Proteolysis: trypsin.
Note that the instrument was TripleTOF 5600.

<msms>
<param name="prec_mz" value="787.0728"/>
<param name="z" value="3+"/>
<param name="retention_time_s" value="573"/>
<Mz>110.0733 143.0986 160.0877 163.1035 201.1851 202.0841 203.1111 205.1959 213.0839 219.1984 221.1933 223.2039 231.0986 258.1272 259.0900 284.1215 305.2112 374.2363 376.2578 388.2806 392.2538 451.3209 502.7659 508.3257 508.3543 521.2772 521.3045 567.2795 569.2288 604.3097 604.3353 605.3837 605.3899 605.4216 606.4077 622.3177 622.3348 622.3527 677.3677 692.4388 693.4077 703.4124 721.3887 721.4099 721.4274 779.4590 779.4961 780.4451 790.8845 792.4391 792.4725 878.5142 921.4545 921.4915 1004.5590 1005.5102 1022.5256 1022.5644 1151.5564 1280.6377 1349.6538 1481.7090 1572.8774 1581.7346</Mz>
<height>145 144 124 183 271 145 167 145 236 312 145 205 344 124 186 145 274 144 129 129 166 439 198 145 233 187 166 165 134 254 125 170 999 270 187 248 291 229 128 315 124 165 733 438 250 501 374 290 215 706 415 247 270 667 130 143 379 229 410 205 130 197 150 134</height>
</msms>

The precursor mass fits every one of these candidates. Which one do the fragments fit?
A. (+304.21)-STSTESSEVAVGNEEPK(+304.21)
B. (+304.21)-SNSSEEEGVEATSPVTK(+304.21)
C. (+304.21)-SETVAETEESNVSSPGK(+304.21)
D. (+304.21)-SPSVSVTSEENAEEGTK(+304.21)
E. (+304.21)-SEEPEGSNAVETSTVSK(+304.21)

C
Matched b and y ion counts: 1 for A, 1 for B, 13 for C, 1 for D and 2 for E.

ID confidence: 99%
Fragment matches: 305.2112 whole tag, 451.3209 y1, 521.2772 b2, 604.3353 b3-H2O, 605.3899 y3, 622.3348 b3, 693.4077 a4, 721.4099 b4, 779.4590 y5, 792.4391 b5, 878.5142 y6, 921.4915 b6, 1022.5256 b7, 1151.5564 b8, 1280.6377 b9, 1349.6538 b10-H2O, 1481.7090 b11